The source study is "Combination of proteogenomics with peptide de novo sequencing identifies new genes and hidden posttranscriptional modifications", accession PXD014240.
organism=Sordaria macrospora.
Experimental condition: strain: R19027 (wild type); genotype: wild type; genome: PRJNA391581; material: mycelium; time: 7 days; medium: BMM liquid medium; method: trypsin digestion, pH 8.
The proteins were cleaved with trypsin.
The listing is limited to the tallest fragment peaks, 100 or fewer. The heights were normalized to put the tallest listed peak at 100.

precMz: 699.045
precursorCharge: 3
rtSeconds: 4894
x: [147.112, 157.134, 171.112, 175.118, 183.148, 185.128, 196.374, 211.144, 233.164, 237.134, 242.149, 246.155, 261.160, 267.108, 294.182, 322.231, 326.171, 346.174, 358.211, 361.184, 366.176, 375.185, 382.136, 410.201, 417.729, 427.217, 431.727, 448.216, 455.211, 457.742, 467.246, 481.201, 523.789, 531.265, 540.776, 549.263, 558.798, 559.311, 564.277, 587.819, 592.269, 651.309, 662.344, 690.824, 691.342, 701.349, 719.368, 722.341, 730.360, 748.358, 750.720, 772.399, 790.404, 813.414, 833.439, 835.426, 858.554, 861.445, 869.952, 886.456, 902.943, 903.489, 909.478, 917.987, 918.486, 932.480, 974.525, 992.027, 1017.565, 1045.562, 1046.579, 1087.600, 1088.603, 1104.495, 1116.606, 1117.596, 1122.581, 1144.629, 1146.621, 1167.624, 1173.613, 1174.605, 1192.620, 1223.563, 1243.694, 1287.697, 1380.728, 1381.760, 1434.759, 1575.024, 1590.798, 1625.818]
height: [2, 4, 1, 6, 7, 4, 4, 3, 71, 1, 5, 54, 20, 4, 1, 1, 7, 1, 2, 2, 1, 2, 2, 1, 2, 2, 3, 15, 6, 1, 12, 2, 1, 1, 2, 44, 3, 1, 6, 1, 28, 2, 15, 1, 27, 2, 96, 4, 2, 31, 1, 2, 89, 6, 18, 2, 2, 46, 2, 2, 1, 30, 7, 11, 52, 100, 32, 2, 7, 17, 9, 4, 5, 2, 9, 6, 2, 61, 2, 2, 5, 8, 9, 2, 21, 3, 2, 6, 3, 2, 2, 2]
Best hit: LFPIDEHVGIAIAGLTSDAR - near certain
Formula: C94H151N25O29
Intensity explained: 64%
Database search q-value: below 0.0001
Observed mass: 2094.113 Da
Ions assigned: 719.368 (y7), 790.404 (y8), 233.164 (a2), 1144.629 (y12), 246.155 (y2), 549.263 (y5), 974.525 (y10), 903.489 (y9), 592.269 (int(PIDEH)), 691.342 (int(PIDEHV)), 1243.694 (y13), 261.160 (b2), 448.216 (y4), 662.344 (y6), 467.246 (b8-18^2), 917.987 (y18^2), 1192.620 (b11), 183.148 (int(PI-28)), 909.478 (y18-17^2), 326.171 (int(PID)), 455.211 (int(PIDE)), 175.118 (y1), 1088.603 (y11 isotope), 242.149 (int(GIA)), 157.134 (int(IA-28)), 185.128 (int(IA)), 1087.600 (y11), 267.108 (int(EH)), 211.144 (int(PI)), 1287.697 (b12-18), 361.184 (y3), 382.136 (int(DEH)), 701.349 (y7-18), 358.211 (b3), 481.201 (int(DEHV)), 886.456 (y9-17), 772.399 (y8-18), 587.819 (b11-18^2), 366.176 (int(EHV)), 171.112 (int(GI)), 237.134 (int(HV))